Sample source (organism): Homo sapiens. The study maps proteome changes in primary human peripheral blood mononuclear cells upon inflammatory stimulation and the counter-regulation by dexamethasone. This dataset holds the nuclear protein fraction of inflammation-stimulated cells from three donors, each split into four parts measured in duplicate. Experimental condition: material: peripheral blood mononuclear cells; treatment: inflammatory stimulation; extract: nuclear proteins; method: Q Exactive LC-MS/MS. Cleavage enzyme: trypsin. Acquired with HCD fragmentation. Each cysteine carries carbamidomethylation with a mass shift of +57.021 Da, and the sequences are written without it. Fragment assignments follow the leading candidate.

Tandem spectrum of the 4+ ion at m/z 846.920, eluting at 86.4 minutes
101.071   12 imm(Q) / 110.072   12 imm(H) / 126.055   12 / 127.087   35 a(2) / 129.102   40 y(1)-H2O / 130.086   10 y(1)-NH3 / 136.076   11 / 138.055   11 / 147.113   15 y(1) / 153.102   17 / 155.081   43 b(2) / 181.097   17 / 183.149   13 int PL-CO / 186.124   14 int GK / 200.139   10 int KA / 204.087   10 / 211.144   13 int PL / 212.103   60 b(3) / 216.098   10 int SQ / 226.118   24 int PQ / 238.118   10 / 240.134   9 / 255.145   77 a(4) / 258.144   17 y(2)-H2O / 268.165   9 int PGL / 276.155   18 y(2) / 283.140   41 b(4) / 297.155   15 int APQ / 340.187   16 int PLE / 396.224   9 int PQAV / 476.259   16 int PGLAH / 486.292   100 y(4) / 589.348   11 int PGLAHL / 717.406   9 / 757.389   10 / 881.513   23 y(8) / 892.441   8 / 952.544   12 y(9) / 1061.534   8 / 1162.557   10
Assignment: GPGAPGLAHLQ(deam)ESQAGSDTDVEEGKAPQAVPLEK, very weak or GPGAPGLAHLQESQ(deam)AGSDTDVEEGKAPQAVPLEK, very weak
Localization is not certain.